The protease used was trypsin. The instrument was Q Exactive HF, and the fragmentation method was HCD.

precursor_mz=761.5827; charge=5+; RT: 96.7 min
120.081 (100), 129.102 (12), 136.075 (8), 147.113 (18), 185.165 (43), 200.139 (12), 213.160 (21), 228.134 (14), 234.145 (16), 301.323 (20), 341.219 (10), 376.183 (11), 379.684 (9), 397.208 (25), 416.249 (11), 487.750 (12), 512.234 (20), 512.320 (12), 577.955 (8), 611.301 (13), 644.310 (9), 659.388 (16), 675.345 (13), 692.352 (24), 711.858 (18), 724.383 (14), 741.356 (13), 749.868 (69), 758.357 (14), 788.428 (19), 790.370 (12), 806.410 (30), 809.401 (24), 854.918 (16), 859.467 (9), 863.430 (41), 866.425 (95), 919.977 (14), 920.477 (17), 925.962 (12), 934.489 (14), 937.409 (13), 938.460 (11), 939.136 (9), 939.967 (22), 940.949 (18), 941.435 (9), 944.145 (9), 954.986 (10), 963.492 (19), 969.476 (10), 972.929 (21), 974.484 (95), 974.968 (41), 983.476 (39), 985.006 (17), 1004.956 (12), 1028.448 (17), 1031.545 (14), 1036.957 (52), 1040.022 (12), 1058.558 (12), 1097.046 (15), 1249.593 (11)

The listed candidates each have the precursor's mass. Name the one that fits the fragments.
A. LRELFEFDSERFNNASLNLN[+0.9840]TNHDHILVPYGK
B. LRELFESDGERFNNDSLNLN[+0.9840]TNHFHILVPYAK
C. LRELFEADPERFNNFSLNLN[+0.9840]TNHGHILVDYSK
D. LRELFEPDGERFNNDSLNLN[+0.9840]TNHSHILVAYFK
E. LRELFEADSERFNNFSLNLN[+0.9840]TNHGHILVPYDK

The answer is C, LRELFEADPERFNNFSLNLN[+0.9840]TNHGHILVDYSK.

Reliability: probable, 85%
Close rivals: LRELFEADPERFNNFSLNLNTN[+0.9840]HGHILVDYSK, outside chance, 15%
Fragment assignments (top candidate): {"120.081": "imm F", "974.484": "b8", "866.425": "b14(2+)", "749.868": "y13(2+)", "185.165": "internal-LV-CO", "863.430": "y15(2+)", "974.968": "b16-NH3(2+)", "983.476": "b16(2+)", "806.410": "y14(2+)", "397.208": "y3", "809.401": "b13(2+)", "692.352": "y12(2+)", "939.967": "b15(2+)", "213.160": "internal-LV", "512.234": "y4", "963.492": "y17(2+)", "788.428": "b6", "147.113": "y1", "920.477": "y16(2+) 13C", "234.145": "y2", "659.388": "b5", "854.918": "y15-NH3(2+)", "1097.046": "b18(2+)", "228.134": "internal-LN", "758.357": "internal-PERFNN", "1031.545": "y9", "724.383": "y6", "919.977": "y16(2+)", "741.356": "y13-NH3(2+)", "611.301": "y5", "487.750": "b8(2+)", "1040.022": "b17(2+)", "512.320": "b4", "129.102": "y1-H2O", "200.139": "internal-LN-CO", "954.986": "y17-NH3(2+)", "341.219": "internal-LNL", "944.145": "y24(3+)", "859.467": "b7", "577.955": "b14(3+)", "136.075": "imm Y"}